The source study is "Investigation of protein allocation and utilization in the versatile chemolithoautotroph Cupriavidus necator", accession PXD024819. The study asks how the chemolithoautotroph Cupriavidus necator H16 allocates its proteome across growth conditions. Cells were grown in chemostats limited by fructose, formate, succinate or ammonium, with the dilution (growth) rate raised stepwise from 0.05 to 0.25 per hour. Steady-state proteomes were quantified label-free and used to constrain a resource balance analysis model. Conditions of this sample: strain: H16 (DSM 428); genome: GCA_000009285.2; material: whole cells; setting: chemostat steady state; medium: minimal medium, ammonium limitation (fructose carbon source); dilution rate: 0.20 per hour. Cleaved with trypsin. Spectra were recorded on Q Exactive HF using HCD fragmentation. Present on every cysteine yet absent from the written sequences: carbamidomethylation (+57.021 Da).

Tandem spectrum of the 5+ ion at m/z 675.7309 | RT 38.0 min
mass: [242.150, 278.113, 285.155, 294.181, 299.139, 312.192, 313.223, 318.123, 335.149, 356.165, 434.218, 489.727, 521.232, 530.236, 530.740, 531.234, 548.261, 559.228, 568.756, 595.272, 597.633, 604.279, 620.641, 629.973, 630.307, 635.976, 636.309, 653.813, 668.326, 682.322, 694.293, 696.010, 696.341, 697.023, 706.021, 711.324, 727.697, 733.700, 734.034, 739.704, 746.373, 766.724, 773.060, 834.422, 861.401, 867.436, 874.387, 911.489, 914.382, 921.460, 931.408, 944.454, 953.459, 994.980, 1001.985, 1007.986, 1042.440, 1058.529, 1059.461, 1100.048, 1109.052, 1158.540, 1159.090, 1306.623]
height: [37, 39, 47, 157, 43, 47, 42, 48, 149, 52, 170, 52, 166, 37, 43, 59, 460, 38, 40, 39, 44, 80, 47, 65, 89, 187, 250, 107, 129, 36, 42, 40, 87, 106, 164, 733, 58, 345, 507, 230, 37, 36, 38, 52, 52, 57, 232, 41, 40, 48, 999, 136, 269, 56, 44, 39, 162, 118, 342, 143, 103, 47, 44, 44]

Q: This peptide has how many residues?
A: Its length is 31 residues.

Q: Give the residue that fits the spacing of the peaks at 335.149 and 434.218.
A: Peak-to-peak difference 99.069; matches valine (V), residue mass 99.068.

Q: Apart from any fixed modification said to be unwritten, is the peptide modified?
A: Yes, specifically oxidation on M7.

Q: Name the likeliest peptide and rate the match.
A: {"LAGVDHM(ox)HTGTAVGKLEGDPLTVQGYYNVCR": "almost certain, 99%"}

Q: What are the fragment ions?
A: 931.408 -> y7; 711.324 -> y5; 548.261 -> y4; 1059.461 -> y8; 953.459 -> b19^2; 636.309 -> b19^3 13C; 874.387 -> y6; 739.704 -> b22^3; 635.976 -> b19^3; 434.218 -> y3; 706.021 -> b21^3; 1042.440 -> y8-NH3; 294.181 -> int. PLT-H2O; 335.149 -> y2; 1100.048 -> b22-H2O^2; 944.454 -> b19-H2O^2; 668.326 -> b20^3; 1058.529 -> b21^2; 653.813 -> b13^2; 1109.052 -> b22^2; 604.279 -> b12^2; 531.234 -> y4-NH3; 867.436 -> b17^2; 489.727 -> b9^2; 834.422 -> b25^3; 356.165 -> y5^2; 318.123 -> y2-NH3; 1158.540 -> y9; 285.155 -> int. VQG; 312.192 -> int. PLT; 597.633 -> b18^3; 1306.623 -> b13; 1001.985 -> b20^2; 530.740 -> y8^2 13C; 694.293 -> y5-NH3; 568.756 -> b11^2; 914.382 -> y7-NH3; 595.272 -> b12-H2O^2; 278.113 -> int. YN; 530.236 -> y8^2; 242.150 -> b3; 746.373 -> b15^2; 682.322 -> b14^2

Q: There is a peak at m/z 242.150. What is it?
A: Ion b3 is the peak at m/z 242.150: the first 3 residues (LAG), charge 1+.